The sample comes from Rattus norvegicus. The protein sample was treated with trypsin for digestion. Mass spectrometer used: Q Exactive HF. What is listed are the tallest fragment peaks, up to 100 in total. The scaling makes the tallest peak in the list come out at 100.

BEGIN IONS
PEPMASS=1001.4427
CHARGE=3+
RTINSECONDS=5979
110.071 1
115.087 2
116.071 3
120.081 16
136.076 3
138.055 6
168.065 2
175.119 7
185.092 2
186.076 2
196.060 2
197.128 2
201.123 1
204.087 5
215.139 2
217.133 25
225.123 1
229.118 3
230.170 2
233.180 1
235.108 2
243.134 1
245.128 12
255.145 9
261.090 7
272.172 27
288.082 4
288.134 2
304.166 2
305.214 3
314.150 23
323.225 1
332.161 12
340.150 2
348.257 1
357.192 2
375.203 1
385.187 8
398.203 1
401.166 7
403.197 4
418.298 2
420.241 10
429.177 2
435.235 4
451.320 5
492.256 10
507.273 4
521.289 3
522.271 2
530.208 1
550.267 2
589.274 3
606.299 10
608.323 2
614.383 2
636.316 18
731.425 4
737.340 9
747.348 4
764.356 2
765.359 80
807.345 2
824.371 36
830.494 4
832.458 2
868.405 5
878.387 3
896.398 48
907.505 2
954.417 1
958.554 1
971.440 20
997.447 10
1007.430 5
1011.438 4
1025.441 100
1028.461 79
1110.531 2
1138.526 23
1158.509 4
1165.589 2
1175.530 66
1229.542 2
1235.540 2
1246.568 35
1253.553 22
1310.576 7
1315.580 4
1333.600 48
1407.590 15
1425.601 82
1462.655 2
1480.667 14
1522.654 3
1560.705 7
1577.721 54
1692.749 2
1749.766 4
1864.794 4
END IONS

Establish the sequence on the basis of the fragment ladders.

Neutral precursor mass: 3001.306 Da, from m/z 1001.4427 at charge 3+.

Starting from water plus a proton (19.018), the y series reads from the C-terminus:
y1 175.119: +156.101 = R
y2 272.172: +97.053 = P
y3 435.235: +163.063 = Y
y4 492.256: +57.021 = G
y5 606.299: +114.043 = N
y6 737.340: +131.041 = M
y7 824.371: +87.031 = S
y8 971.440: +147.069 = F
y9 1028.461: +57.021 = G
y10 1175.530: +147.069 = F
y11 1246.568: +71.038 = A
y12 1333.600: +87.032 = S
y13 1480.667: +147.067 = F
y14 1577.721: +97.054 = P
y15 1692.749: +115.028 = D
y16 1749.766: +57.017 = G
y17 1864.794: +115.028 = D
From the last y ion to the intact peptide (MH+): 1137.52 = an unassigned stretch

Beginning at a proton (1.007), read the b ions from the N-terminus:
b1 420.241: +419.234 = D with the terminal +304.21
b2 507.273: +87.032 = S
b3 636.316: +129.043 = E
b4 765.359: +129.043 = E
b5 896.398: +131.039 = M
b6 1025.441: +129.043 = E
b7 1138.526: +113.085 = L/I
b8 1253.553: +115.027 = D
b9 1310.576: +57.023 = G
b10 1425.601: +115.025 = D
b11 1522.654: +97.053 = P

[+304.2071]-DSEEMEIDGDPFSAFGFSMNGYPR, calculated mass 3001.307 Da, is the peptide that was matched. These steps cannot tell L from I.

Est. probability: 0.99
Fragment ions: 1025.441 (b6+), 1425.601 (b10+), 765.359 (b4+), 1028.461 (y9+), 1175.530 (y10+), 1577.721 (y14+), 1333.600 (y12+), 896.398 (b5+), 824.371 (y7+), 1246.568 (y11+), 272.172 (y2+), 217.133 (internal PF-CO), 1138.526 (b7+), 314.150 (internal PFS-H2O), 1253.553 (b8+), 971.440 (y8+), 636.316 (b3+), 120.081 (imm. F), 1407.590 (b10-H2O+), 1480.667 (y13+), 332.161 (internal PFS), 245.128 (internal PF), 606.299 (y5+), 492.256 (y4+), 420.241 (b1+), 997.447 (a6+), 737.340 (y6+), 255.145 (y2-NH3+), 1310.576 (b9+), 1560.705 (y14-NH3+), 261.090 (internal EM), 401.166 (internal IDGD), 175.119 (y1+), 868.405 (a5+), 1007.430 (b6-H2O+), 1158.509 (y10-NH3+), 288.082 (internal DGD), 507.273 (b2+), 403.197 (internal PFSA), 1749.766 (y16+), 1315.580 (y12-H2O+), 1864.794 (y17+), 1011.438 (y9-NH3+), 747.348 (b4-H2O+), 435.235 (y3+), 229.118 (internal ID), 589.274 (y5-NH3+), 878.387 (b5-H2O+), 1522.654 (b11+), 305.214 (intact tag), 136.076 (imm. Y), 215.139 (internal EI-CO), 1235.540 (b8-H2O+), 608.323 (a3+), 235.108 (internal FS), 1110.531 (a7+), 807.345 (y7-NH3+), 550.267 (internal PFSAF), 1229.542 (y11-NH3+), 1462.655 (y13-H2O+), 1692.749 (y15+), 225.123 (internal EI-H2O), 243.134 (internal EI), 201.123 (internal ID-CO), 954.417 (y8-NH3+)